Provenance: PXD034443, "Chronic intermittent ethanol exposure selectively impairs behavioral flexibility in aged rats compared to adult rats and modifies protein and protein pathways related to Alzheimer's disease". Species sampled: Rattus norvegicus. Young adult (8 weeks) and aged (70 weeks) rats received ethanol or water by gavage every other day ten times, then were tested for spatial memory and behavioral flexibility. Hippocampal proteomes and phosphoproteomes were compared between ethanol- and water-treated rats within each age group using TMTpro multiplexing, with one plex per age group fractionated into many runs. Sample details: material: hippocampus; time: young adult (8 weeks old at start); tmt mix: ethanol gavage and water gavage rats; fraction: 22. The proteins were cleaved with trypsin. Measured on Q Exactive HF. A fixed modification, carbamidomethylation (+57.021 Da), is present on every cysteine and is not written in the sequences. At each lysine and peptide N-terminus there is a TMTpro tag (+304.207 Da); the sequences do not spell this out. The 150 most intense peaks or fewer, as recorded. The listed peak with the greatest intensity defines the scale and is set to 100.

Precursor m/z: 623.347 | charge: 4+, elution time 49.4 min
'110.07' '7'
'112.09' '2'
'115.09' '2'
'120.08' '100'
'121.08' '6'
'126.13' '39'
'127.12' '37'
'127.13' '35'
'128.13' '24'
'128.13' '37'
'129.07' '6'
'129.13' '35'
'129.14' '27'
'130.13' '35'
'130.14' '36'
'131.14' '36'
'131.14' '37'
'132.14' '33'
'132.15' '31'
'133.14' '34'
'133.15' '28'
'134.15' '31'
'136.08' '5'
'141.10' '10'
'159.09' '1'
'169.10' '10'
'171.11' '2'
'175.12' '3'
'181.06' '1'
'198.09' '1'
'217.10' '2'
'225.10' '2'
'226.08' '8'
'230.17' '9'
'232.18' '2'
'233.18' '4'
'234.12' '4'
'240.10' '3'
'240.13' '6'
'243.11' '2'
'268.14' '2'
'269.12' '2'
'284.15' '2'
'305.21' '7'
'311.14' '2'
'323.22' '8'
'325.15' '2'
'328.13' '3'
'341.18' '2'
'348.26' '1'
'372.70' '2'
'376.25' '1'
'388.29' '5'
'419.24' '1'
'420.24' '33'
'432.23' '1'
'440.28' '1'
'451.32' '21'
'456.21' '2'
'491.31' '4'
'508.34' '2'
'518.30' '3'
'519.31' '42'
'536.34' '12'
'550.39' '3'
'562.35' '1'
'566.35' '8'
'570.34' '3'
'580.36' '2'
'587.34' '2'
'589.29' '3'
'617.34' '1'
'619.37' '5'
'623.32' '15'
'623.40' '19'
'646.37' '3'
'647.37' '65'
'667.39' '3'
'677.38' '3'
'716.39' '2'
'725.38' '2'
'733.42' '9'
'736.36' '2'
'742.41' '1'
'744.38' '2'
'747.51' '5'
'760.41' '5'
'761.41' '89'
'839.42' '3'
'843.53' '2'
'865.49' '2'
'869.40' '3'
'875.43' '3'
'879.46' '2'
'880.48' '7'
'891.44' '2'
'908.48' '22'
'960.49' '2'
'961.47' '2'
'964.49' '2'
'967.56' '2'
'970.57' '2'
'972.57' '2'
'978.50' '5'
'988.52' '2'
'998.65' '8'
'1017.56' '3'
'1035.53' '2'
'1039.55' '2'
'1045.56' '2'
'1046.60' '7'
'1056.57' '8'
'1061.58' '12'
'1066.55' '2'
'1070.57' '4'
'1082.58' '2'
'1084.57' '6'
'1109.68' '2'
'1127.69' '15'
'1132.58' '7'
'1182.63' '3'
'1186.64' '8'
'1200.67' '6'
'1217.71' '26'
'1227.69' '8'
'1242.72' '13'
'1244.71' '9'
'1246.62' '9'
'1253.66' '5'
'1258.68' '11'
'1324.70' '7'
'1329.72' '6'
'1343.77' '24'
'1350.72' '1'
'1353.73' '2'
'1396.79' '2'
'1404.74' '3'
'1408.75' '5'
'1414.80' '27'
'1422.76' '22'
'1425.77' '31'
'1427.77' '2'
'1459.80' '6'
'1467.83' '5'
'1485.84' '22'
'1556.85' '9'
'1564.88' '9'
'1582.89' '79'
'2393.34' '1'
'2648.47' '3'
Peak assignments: y1 451.32, y2 566.35, y3 998.65, y4 1127.69, y5 1242.72, y6 1343.77, y7 1414.80, y8 1485.84, y9 1582.89, y10 2+ 865.49, b1 420.24, b2 519.31, b3 647.37, b4 761.41, b5 908.48, y4-H2O 1109.68, y7-H2O 1396.79, y8-H2O 1467.83, y9-H2O 1564.88, b4-NH3 744.38, a2 491.31, a3 619.37, a4 733.42, a5 880.48, PA-CO internal 141.10, PA internal 169.10, PAA internal 240.13, QN internal 243.11, PAATD internal 456.21, EK internal 562.35, DEK internal 677.38, imm. F 120.08, intact tag 305.21, reporter 126.13, reporter 127.12, reporter 127.13, reporter 128.13, reporter 128.13, reporter 129.13, reporter 129.14, reporter 130.13, reporter 130.14, reporter 131.14, reporter 131.14, reporter 132.14, reporter 132.15, reporter 133.14, reporter 133.15, reporter 134.15, imm. F isotope 121.08
Putative peptide: DVQNFPAATDEKDK
Certainty: 99%
Chemical formula: C91[13C]21H179N21[15N]6O35
Theoretical neutral mass: 2489.3584 Da
Bonds covered: 13 of 13
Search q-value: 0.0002
Source protein: Protein diaphanous homolog 1 (Diaph1, F1M775)
Protein positions: 1065-1078
Organism: Rattus norvegicus
Neutral mass: 2489.359 Da
Order not shown by the fragments: none